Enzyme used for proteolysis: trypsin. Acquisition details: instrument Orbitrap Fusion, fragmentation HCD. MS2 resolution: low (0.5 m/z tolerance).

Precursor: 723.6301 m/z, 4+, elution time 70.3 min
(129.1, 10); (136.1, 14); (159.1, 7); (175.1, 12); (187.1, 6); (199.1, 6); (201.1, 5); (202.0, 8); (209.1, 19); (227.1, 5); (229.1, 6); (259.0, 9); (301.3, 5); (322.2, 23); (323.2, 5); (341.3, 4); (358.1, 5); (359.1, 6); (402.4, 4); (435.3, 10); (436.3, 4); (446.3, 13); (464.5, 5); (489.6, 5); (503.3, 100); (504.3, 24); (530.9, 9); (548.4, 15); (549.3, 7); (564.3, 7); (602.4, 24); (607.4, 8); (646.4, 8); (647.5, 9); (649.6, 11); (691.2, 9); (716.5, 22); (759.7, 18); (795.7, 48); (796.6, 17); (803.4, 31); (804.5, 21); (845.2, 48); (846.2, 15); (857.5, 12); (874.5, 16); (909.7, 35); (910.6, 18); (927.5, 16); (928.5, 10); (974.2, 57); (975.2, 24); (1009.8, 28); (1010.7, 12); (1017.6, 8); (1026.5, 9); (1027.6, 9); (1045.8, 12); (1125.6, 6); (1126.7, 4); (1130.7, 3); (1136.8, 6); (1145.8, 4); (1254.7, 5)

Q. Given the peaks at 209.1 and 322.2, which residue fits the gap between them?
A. Spacing 113.1 -> leucine or isoleucine (L/I), residue mass 113.1.

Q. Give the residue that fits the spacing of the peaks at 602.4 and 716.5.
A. The distance between the peaks is 114.1, which fits the residue mass of asparagine (N), 114.0.

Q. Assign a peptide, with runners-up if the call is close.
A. AHLLLTDYVVQHQAVEEAASNVGSLAR
Estimated confidence: confident
Other possibilities: none

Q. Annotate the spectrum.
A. y5 503.3 | b17++ 974.2 | b14++ 795.7 | b15++ 845.2 | b16++ 909.7 | y8 803.4 | b18++ 1009.8 | y5 iso1 504.3 | y6 602.4 | b3 322.2 | y7 716.5 | b2 209.1 | y9 874.5 | b8 927.5 | b5 548.4 | Y immonium 136.1 | y4 446.3 | y1 175.1 | y9-NH3 or y24+++ 857.5 | b6 649.6 | b4 435.3 | b9 1026.5 | b14+++ 530.9 | b5 iso1 549.3 | y2-NH3 229.1 | b10 1125.6 | b21-H2O++ 1136.8 | b10 iso1 1126.7 | b21++ 1145.8 | y3-H2O 341.3 | b4 iso1 436.3 | y8++ 402.4

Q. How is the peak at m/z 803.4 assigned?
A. Identity of m/z 803.4: y8 - the last 8 residues (SNVGSLAR), charge 1+.